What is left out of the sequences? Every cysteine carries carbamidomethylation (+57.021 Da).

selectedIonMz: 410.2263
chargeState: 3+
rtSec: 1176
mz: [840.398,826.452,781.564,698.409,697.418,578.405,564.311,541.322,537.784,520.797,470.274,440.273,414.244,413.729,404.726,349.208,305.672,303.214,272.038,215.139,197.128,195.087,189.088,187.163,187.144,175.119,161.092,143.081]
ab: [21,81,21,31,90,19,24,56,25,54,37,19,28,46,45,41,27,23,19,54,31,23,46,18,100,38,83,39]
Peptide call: TSTLEGVTHKR
Confidence: 0.99
Modified residues: none | Elemental formula: C51H89N17O18 | Theoretical neutral mass: 1227.6571 Da | Mass error: -0.1 ppm | Intensity explained: 76% | Backbone bonds with an ion: 9 of 10 | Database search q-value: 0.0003 | Observed mass: 1227.657 Da | Order taken from the database: G6-V7
Interpreted peaks:
mz,ion
161.092,a2
175.119,y1
187.144,TL-CO internal
189.088,b2
197.128,TL-H2O internal
215.139,TL internal
303.214,y2
349.208,y6 2+
404.726,y7-H2O 2+
413.729,y7 2+
440.273,y3
470.274,y8 2+
520.797,y9 2+
541.322,y4
564.311,y10 2+
697.418,y6
826.452,y7

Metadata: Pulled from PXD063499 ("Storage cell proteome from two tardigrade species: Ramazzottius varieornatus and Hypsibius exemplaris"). The study covers Ramazzottius varieornatus and Hypsibius exemplaris. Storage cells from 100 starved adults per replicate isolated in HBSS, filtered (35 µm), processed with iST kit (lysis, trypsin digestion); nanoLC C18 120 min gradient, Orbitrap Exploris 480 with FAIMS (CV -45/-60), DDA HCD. Sample details: material: storage cells; treatment: starved 48 h. Digestion was done with trypsin. MS instrument: Orbitrap Exploris 480 | fragmentation: HCD.